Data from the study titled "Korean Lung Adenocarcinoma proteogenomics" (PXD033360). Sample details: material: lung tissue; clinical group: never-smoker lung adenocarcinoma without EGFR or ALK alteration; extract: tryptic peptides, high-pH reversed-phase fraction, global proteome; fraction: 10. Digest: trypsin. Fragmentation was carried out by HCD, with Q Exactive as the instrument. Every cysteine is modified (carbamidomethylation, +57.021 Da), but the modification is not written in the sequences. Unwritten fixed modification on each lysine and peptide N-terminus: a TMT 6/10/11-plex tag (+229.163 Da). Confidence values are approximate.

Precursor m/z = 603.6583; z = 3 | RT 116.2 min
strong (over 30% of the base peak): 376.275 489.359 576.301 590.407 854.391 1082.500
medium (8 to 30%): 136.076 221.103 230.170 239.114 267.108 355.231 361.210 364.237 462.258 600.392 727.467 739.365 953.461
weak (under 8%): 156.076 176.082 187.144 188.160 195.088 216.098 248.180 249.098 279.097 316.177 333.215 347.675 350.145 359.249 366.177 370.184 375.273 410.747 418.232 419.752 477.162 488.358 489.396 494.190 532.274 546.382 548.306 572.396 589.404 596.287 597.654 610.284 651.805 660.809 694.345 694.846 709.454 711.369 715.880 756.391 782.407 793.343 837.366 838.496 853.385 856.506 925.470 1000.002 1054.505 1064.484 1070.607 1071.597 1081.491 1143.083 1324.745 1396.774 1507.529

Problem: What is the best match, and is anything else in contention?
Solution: MTNYDVEHTIK
Assignment confidence: high, 99%

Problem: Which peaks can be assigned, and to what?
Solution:
* 136.076 = imm Y
* 216.098 = internal TN
* 221.103 = internal HT-H2O
* 230.170 = tag ion
* 239.114 = internal HT
* 249.098 = internal EH-H2O
* 267.108 = internal EH
* 279.097 = internal YD
* 333.215 = a(1)
* 355.231 = y(4)-H2O 2+
* 359.249 = y(1)-NH3
* 361.210 = b(1)
* 364.237 = y(4) 2+
* 366.177 = internal VEH
* 376.275 = y(1)
* 419.752 = y(5)-H2O 2+
* 462.258 = b(2)
* 489.359 = y(2)
* 494.190 = internal TNYD
* 548.306 = a(3)
* 572.396 = y(3)-H2O
* 576.301 = b(3)
* 590.407 = y(3)
* 597.654 = parent-H2O 3+
* 610.284 = b(8) 2+
* 651.805 = b(9)-H2O 2+
* 660.809 = b(9) 2+
* 709.454 = y(4)-H2O
* 711.369 = a(4)
* 715.880 = y(10)-H2O 2+
* 727.467 = y(4)
* 739.365 = b(4)
* 837.366 = b(5)-NH3
* 838.496 = y(5)-H2O
* 854.391 = b(5)
* 856.506 = y(5)
* 925.470 = a(6)
* 953.461 = b(6)
* 1054.505 = a(7)
* 1064.484 = b(7)-H2O
* 1070.607 = y(7)
* 1082.500 = b(7)

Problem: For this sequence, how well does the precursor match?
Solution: Referenced to the computed m/z of 603.6587, the error is -0.7 ppm.

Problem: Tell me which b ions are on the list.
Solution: b1, b2, b3, b4, b5, b6, b7, b8 and b9.